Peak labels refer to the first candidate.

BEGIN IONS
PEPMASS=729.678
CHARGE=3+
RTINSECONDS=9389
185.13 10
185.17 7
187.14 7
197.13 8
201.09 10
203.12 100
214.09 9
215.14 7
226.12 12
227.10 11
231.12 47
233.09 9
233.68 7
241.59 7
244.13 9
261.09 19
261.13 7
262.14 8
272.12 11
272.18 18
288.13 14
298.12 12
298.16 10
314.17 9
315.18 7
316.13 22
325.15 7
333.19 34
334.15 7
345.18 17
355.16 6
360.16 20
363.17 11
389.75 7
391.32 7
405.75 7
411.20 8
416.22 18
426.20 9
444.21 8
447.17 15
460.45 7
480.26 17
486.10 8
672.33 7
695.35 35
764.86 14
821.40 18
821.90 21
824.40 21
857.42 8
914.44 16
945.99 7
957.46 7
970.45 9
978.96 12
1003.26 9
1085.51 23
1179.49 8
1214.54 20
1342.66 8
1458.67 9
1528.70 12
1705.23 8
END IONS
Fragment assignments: 333.19 -> y2+ +WK, 480.26 -> y3+ +F, 695.35 -> y5+ +SQ, 824.40 -> y6+ +E, 1085.51 -> y8+ +NF, 1214.54 -> y9+ +E, 1342.66 -> y10+ +K, 1528.70 -> y12+ +AD, 764.86 -> y12++, 821.40 -> y13++ +L, 914.44 -> y14++ +W, 978.96 -> y15++ +E, 231.12 -> b2+ +VM, 360.16 -> b3+ +E, 315.18 -> y2-H2O+, 970.45 -> y15-NH3++, 203.12 -> a2+, 185.13 -> int LA, 233.09 -> int ME-CO, 244.13 -> int DK, 261.09 -> int ME, 288.13 -> int EW-CO, 298.12 -> int EW-H2O, 316.13 -> int EW, 334.15 -> int FW, 363.17 -> int SQF, 444.21 -> int ADKE, 447.17 -> int MEW, 821.90 -> y13++ M+1
Putative IDs:
1) VMEWLADKENFESQFWK (0.99)
Chemical formula: C102H143N23O29S; Share of listed intensity explained: 65%; Bond coverage: 11 of 16; Protein: Hydrogenase/sulfur reductase, beta subunit (hydB-2, Q8KD08); Residues: 209-225; Taxon: Chlorobaculum tepidum; Measured neutral mass: 2186.012 Da; Residues whose order the peaks leave open: V1-M2, A6-D7, N10-F11, S13-Q14, W16-K17

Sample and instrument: Sample from Chlorobaculum tepidum TLS. Sample conditions: material: whole cell lysate; time: 40 hours post incubation. The peptides come from proteins digested with trypsin. Note that fragmentation was by HCD.